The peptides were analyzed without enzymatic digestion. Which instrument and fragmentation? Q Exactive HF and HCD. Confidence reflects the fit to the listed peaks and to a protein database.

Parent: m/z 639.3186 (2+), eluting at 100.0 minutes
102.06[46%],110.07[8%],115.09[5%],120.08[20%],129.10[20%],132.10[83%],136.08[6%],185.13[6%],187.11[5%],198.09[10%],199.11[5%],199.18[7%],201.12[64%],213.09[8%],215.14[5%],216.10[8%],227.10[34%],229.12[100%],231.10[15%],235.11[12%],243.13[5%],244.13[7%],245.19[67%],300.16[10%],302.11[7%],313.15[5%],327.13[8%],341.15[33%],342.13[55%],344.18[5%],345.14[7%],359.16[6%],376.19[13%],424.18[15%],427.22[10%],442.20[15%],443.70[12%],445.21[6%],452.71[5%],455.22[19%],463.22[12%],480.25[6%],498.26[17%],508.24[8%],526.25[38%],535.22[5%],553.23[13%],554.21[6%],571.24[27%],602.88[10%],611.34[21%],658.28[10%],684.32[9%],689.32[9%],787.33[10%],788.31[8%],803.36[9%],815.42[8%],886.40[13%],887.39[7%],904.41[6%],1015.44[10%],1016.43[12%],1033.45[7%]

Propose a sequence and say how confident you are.
VEFSPENTELL 0.99

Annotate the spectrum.
132.10: y1+ | 245.19: y2+ | 815.42: y7+ | 229.12: b2+ | 376.19: b3+ | 463.22: b4+ | 689.32: b6+ | 803.36: b7+ | 904.41: b8+ | 1033.45: b9+ | 445.21: b4-H2O+ | 886.40: b8-H2O+ | 887.39: b8-NH3+ | 1015.44: b9-H2O+ | 1016.43: b9-NH3+ | 201.12: a2+ | 198.09: int. NT-H2O | 199.11: int. PE-CO | 213.09: int. TE-H2O | 215.14: int. EL-CO | 216.10: int. NT | 227.10: int. PE | 231.10: int. TE | 235.11: int. FS | 243.13: int. EL | 327.13: int. ENT-H2O | 341.15: int. PEN | 344.18: int. TEL | 345.14: int. ENT | 442.20: int. PENT | 571.24: int. PENTE | 684.32: int. PENTEL | 102.06: Imm-E | 120.08: Imm-F